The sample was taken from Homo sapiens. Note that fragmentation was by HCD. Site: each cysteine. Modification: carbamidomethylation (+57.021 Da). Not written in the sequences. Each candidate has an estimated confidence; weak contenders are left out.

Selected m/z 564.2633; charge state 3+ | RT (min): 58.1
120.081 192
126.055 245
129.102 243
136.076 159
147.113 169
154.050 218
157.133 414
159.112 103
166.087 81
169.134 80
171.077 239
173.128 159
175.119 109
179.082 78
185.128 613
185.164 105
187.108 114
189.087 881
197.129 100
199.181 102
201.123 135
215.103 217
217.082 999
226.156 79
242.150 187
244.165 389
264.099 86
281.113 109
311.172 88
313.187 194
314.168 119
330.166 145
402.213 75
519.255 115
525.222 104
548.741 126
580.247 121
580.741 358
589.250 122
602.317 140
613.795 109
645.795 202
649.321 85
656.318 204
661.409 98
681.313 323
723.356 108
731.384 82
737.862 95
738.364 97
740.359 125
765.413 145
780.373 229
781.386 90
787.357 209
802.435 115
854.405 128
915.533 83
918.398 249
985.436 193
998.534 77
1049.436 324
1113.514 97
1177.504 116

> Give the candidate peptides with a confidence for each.
#1 SEIAIQMMMHM(+15.99)QPK, probability 0.99

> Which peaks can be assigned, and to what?
y1 +K = 147.113 | y2 +P = 244.165 | y4 +M(+15.99)Q = 519.255 | y5 +H = 656.318 | y6 +M = 787.357 | y7 +M = 918.398 | y8 +M = 1049.436 | y8^2+ = 525.222 | y9 +Q = 1177.504 | y9^2+ = 589.250 | y10^2+ +I = 645.795 | y11^2+ +A = 681.313 | y12^2+ +I = 737.862 | b2 +SE = 217.082 | b3 +I = 330.166 | y1-H2O = 129.102 | y2-H2O = 226.156 | y6-CH4SO = 723.356 | y7-CH4SO = 854.405 | y8-CH4SO = 985.436 | y9-NH3^2+ = 580.741 | y10-CH4SO^2+ = 613.795 | a2 = 189.087 | IA-CO internal = 157.133 | IA internal = 185.128 | IQ internal = 242.150 | AIQ internal = 313.187 | EIA internal = 314.168 | y12^2+ M+1 = 738.364

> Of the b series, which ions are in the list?
b2 and b3.

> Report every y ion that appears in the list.
y1, y2, y4, y5, y6, y7, y8, y9, y10, y11 and y12.